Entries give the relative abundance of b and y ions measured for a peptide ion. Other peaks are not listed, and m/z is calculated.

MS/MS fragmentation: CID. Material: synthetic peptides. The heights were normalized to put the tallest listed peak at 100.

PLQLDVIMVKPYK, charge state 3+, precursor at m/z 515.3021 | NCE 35
[
211.144 = 11 [b2]
310.176 = 1 [y2]
317.700 = 2 [y5^2]
339.203 = 10 [b3]
383.220 = 14 [y6^2]
407.229 = 14 [y3]
439.762 = 17 [y7^2]
452.287 = 4 [b4]
489.296 = 21 [y8^2]
535.324 = 11 [y4]
546.810 = 9 [y9^2]
567.314 = 19 [b5]
569.339 = 2 [b10^2]
603.352 = 30 [y10^2]
634.392 = 18 [y5]
666.382 = 21 [b6]
667.381 = 100 [y11^2]
699.397 = 2 [b12^2]
723.923 = 36 [y12^2]
765.433 = 32 [y6]
779.466 = 14 [b7]
878.517 = 6 [y7]
910.507 = 4 [b8]
977.585 = 1 [y8]
1009.575 = 2 [b9]
1092.612 = 2 [y9]
]

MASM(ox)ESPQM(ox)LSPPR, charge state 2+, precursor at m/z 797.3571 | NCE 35
[
272.172 = 4 [y2]
369.224 = 91 [y3]
437.152 = 3 [b4]
456.257 = 53 [y4]
471.247 = 1 [y8^2]
514.763 = 1 [y9^2]
566.195 = 8 [b5]
569.341 = 14 [y5]
579.285 = 2 [y10^2]
653.227 = 16 [b6]
696.318 = 22 [y12^2]
716.376 = 8 [y6]
731.837 = 8 [y13^2]
750.280 = 2 [b7]
844.435 = 4 [y7]
878.338 = 5 [b8]
941.487 = 53 [y8]
1025.374 = 9 [b9]
1028.519 = 35 [y9]
1138.458 = 38 [b10]
1157.562 = 16 [y10]
1225.490 = 100 [b11]
1304.597 = 3 [y11]
1322.542 = 3 [b12]
1391.629 = 2 [y12]
1419.595 = 2 [b13]
]

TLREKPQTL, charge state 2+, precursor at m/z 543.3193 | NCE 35
[
215.139 = 6 [b2]
233.150 = 9 [y2]
361.208 = 4 [y3]
363.219 = 2 [b6^2]
371.240 = 14 [b3]
427.248 = 12 [b7^2]
436.253 = 13 [y7^2]
458.261 = 36 [y4]
477.772 = 30 [b8^2]
492.795 = 2 [y8^2]
500.283 = 14 [b4]
586.356 = 4 [y5]
628.378 = 100 [b5]
715.398 = 4 [y6]
725.430 = 4 [b6]
853.489 = 22 [b7]
871.500 = 4 [y7]
]

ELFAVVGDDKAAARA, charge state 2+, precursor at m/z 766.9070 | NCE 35
[
243.134 = 3 [b2]
246.156 = 2 [y2]
317.193 = 1 [y3]
351.698 = 1 [y7^2]
388.230 = 17 [y4]
390.202 = 5 [b3]
459.267 = 8 [y5]
461.239 = 8 [b4]
487.257 = 5 [y10^2]
536.791 = 3 [y11^2]
537.777 = 4 [b10^2]
560.308 = 11 [b5]
572.309 = 13 [y12^2]
573.295 = 5 [b11^2]
587.362 = 15 [y6]
608.814 = 5 [b12^2]
644.333 = 10 [b13^2]
645.844 = 18 [y13^2]
659.376 = 12 [b6]
702.389 = 51 [y7]
716.398 = 100 [b7]
722.383 = 71 [b14^2]
817.416 = 25 [y8]
831.425 = 5 [b8]
874.438 = 40 [y9]
946.452 = 10 [b9]
973.506 = 43 [y10]
1072.575 = 13 [y11]
1074.547 = 6 [b10]
1143.612 = 11 [y12]
1145.584 = 12 [b11]
1216.621 = 4 [b12]
1287.658 = 1 [b13]
1290.680 = 1 [y13]
1403.764 = 3 [y14]
]

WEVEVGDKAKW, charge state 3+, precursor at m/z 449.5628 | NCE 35
[
205.097 = 10 [y1]
266.666 = 7 [y4^2]
316.129 = 23 [b2]
324.179 = 3 [y5^2]
333.192 = 1 [y2]
352.690 = 10 [y6^2]
402.224 = 80 [y7^2]
404.229 = 4 [y3]
415.198 = 3 [b3]
466.745 = 14 [y8^2]
507.748 = 3 [b9^2]
516.280 = 100 [y9^2]
532.324 = 3 [y4]
544.240 = 6 [b4]
571.796 = 42 [b10^2]
580.801 = 58 [y10^2]
704.373 = 4 [y6]
803.441 = 1 [y7]
]

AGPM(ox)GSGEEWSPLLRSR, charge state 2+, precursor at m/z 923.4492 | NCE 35
[
373.154 = 6 [b4]
418.252 = 6 [y3]
507.796 = 9 [y8^2]
517.208 = 3 [b6]
531.336 = 6 [y4]
572.317 = 25 [y9^2]
636.838 = 9 [y10^2]
644.420 = 6 [y5]
665.349 = 25 [y11^2]
703.272 = 12 [b8]
708.865 = 22 [y12^2]
737.376 = 44 [y13^2]
741.473 = 34 [y6]
792.877 = 6 [b15^2]
810.894 = 16 [y14^2]
828.505 = 31 [y7]
832.314 = 28 [b9]
836.393 = 9 [b16^2]
859.420 = 69 [y15^2]
887.931 = 16 [y16^2]
1014.584 = 100 [y8]
1018.393 = 9 [b10]
1105.426 = 9 [b11]
1143.627 = 66 [y9]
1272.670 = 3 [y10]
1315.562 = 3 [b13]
1329.691 = 3 [y11]
1584.748 = 3 [b15]
1671.780 = 12 [b16]
]

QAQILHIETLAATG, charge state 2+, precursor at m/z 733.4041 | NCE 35
[
248.124 = 3 [y3]
319.161 = 4 [y4]
432.245 = 2 [y5]
517.785 = 2 [b9^2]
533.293 = 3 [y6]
554.330 = 2 [b5]
574.327 = 13 [b10^2]
609.846 = 37 [b11^2]
633.856 = 1 [y12^2]
645.364 = 100 [b12^2]
662.336 = 3 [y7]
691.389 = 2 [b6]
695.888 = 93 [b13^2]
804.473 = 3 [b7]
912.479 = 2 [y9]
933.515 = 6 [b8]
1034.563 = 5 [b9]
1147.647 = 29 [b10]
1218.684 = 19 [b11]
1289.721 = 6 [b12]
]

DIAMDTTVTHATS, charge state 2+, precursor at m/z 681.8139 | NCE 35
[
207.098 = 1 [y2]
229.118 = 5 [b2]
300.155 = 7 [b3]
415.194 = 4 [y4]
431.196 = 4 [b4]
516.241 = 12 [y5]
532.240 = 2 [y10^2]
543.250 = 9 [b10^2]
546.223 = 4 [b5]
567.758 = 7 [y11^2]
578.769 = 10 [b11^2]
615.310 = 32 [y6]
624.300 = 2 [y12^2]
629.293 = 100 [b12^2]
647.271 = 5 [b6]
716.357 = 4 [y7]
748.318 = 4 [b7]
817.405 = 6 [y8]
847.387 = 5 [b8]
932.432 = 12 [y9]
948.434 = 4 [b9]
1063.472 = 7 [y10]
1085.493 = 5 [b10]
1134.510 = 10 [y11]
1156.530 = 13 [b11]
1257.578 = 1 [b12]
]

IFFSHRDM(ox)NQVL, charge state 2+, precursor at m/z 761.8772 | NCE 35
[
261.160 = 4 [b2]
408.228 = 2 [b3]
452.227 = 1 [b7^2]
514.751 = 3 [y8^2]
558.267 = 4 [y9^2]
582.766 = 2 [b9^2]
620.307 = 2 [y5]
631.801 = 12 [y10^2]
632.319 = 13 [b5]
646.796 = 89 [b10^2]
696.330 = 100 [b11^2]
705.335 = 11 [y11^2]
735.334 = 3 [y6]
788.420 = 6 [b6]
891.435 = 9 [y7]
903.447 = 6 [b7]
1028.494 = 6 [y8]
1050.483 = 4 [b8]
1115.526 = 5 [y9]
1164.526 = 2 [b9]
1262.595 = 4 [y10]
]

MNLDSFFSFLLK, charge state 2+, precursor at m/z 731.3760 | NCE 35
[
246.091 = 23 [b2]
260.197 = 10 [y2]
359.175 = 21 [b3]
373.281 = 18 [y3]
474.202 = 19 [b4]
494.779 = 1 [y8^2]
520.349 = 15 [y4]
552.292 = 3 [y9^2]
561.234 = 14 [b5]
607.381 = 37 [y5]
608.834 = 11 [y10^2]
665.856 = 12 [y11^2]
708.302 = 15 [b6]
754.450 = 53 [y6]
855.371 = 8 [b7]
901.518 = 41 [y7]
942.403 = 7 [b8]
988.550 = 64 [y8]
1089.471 = 5 [b9]
1103.577 = 100 [y9]
1202.555 = 10 [b10]
1216.661 = 75 [y10]
1315.639 = 22 [b11]
1330.704 = 10 [y11]
]

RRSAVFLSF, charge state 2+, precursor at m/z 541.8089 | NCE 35
[
166.086 = 29 [y1]
236.143 = 7 [b4^2]
253.118 = 49 [y2]
285.677 = 14 [b5^2]
313.210 = 18 [b2]
359.211 = 54 [b6^2]
366.202 = 7 [y3]
400.242 = 6 [b3]
415.753 = 100 [b7^2]
459.269 = 96 [b8^2]
463.758 = 7 [y8^2]
471.279 = 8 [b4]
513.271 = 52 [y4]
570.347 = 10 [b5]
612.339 = 2 [y5]
683.376 = 7 [y6]
717.415 = 18 [b6]
770.408 = 6 [y7]
830.500 = 14 [b7]
917.532 = 17 [b8]
926.509 = 5 [y8]
]

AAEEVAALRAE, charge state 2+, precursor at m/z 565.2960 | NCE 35
[
219.098 = 35 [y2]
272.124 = 4 [b3]
375.199 = 83 [y3]
401.167 = 9 [b4]
429.738 = 2 [y8^2]
456.251 = 56 [b9^2]
488.283 = 46 [y4]
491.769 = 29 [b10^2]
494.259 = 11 [y9^2]
500.235 = 46 [b5]
529.777 = 3 [y10^2]
559.320 = 26 [y5]
571.272 = 3 [b6]
630.357 = 67 [y6]
642.309 = 34 [b7]
729.425 = 14 [y7]
755.393 = 68 [b8]
858.468 = 8 [y8]
911.495 = 100 [b9]
982.532 = 28 [b10]
987.511 = 2 [y9]
]

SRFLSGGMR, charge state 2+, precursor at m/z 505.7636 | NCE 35
[
175.119 = 50 [y1]
244.140 = 21 [b2]
296.166 = 5 [b5^2]
310.663 = 13 [y6^2]
363.181 = 18 [y3]
384.197 = 8 [y7^2]
391.209 = 16 [b3]
418.708 = 8 [b8^2]
420.202 = 32 [y4]
462.248 = 29 [y8^2]
591.325 = 13 [b5]
620.318 = 34 [y6]
648.346 = 11 [b6]
705.368 = 24 [b7]
767.387 = 100 [y7]
836.408 = 39 [b8]
]